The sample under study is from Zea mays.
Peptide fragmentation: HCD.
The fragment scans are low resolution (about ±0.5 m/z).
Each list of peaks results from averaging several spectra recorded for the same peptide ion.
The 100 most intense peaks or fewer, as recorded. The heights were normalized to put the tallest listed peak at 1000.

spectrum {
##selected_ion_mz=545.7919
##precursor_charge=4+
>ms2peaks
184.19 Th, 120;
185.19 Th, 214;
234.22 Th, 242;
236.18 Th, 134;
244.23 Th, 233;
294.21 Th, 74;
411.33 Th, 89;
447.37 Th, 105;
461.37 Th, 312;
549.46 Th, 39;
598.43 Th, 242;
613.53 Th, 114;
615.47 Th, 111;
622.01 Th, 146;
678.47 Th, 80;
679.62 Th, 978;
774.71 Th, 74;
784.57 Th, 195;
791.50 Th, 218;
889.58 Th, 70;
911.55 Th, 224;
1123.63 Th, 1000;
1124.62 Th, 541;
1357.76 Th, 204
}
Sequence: PLAVELSLPHPDGQQHGAVSK
Certainty: 90%
Alternatives: none close
PTMs: none | Elemental formula: C96H154N28O30 | Monoisotopic mass: 2179.1386 Da | Stretches of unproven order: P1-L8, P9-H10, P11-D12, G13-Q15, G17-V19, S20-K21
Fragment matches: 234.22 y2; 461.37 y5; 598.43 y6; 911.55 y9; 1123.63 y11; 1357.76 y13; 679.62 y13^2+; 622.01 y12-H2O^2+; 447.37 y13-H2O^3+ or y9-H2O^2+; 1124.62 y11 M+1